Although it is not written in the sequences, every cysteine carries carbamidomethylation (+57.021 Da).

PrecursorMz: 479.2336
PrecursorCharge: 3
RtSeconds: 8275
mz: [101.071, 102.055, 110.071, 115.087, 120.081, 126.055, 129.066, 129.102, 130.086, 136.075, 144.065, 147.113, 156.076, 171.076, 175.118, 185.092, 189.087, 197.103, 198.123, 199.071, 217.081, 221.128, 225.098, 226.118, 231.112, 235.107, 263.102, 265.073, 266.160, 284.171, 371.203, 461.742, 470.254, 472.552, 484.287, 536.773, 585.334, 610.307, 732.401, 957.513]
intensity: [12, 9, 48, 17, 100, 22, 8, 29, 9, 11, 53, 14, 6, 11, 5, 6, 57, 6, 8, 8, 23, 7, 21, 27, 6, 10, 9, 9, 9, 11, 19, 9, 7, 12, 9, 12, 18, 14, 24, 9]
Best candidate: DTFDPQFTISHK
How sure: secure
Elemental formula: C65H94N16O21; Calculated mass: 1434.6779 Da; Mass error: +0.7 ppm; Intensity explained: 73%; Cleavages seen: 9 of 11; Order not fixed by the main ion series: D1-T2, P5-Q6
Marked peaks:
101.071 immonium Q
110.071 immonium H
120.081 immonium F
129.102 y1-H2O
130.086 y1-NH3
147.113 y1
189.087 a2
197.103 int SH-CO
198.123 int PQ-CO
199.071 b2-H2O
217.081 b2
225.098 int SH
226.118 int PQ
235.107 int FD-CO
263.102 int FD
266.160 y2-H2O
284.171 y2
371.203 y3
470.254 y8-H2O²⁺
484.287 y4
536.773 y9²⁺
585.334 y5
610.307 y10²⁺
732.401 y6
957.513 y8

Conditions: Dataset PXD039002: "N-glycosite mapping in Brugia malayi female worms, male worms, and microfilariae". The sample material stems from Brugia malayi. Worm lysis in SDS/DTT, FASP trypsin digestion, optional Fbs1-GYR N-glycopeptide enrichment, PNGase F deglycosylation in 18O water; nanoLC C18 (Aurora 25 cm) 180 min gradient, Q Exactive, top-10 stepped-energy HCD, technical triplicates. The sample: material: whole worms; time: adult male; treatment: PNGase F deglycosylation in 18O water; extract: total tryptic peptides (no enrichment). The digest was prepared with trypsin. The instrument in this experiment was Q Exactive.